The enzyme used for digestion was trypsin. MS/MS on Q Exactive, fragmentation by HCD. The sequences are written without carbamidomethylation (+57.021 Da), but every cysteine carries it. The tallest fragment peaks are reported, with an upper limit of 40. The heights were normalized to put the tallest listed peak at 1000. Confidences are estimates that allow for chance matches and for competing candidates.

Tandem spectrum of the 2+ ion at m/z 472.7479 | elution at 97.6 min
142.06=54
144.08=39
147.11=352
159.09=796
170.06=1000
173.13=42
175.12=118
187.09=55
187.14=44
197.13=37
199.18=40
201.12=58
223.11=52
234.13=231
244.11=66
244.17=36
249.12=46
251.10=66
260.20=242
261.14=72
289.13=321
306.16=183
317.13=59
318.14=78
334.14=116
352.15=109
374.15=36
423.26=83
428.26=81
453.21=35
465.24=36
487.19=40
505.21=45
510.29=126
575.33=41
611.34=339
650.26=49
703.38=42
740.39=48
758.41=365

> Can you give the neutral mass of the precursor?
943.481 Da, the result of (m/z minus 1.00728) times 2.

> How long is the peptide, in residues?
Its length is 7 residues.

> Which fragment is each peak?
[(147.11, "y1"), (159.09, "imm. W"), (223.11, "internal-SY-28"), (249.12, "internal-FT"), (251.10, "internal-SY"), (260.20, "y2"), (306.16, "a2"), (334.14, "internal-TSY-18"), (352.15, "internal-TSY"), (423.26, "y3"), (510.29, "y4"), (611.34, "y5"), (740.39, "y6-18"), (758.41, "y6")]

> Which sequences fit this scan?
WFTSYLK
Probability correct: 99%
Other candidates: none in contention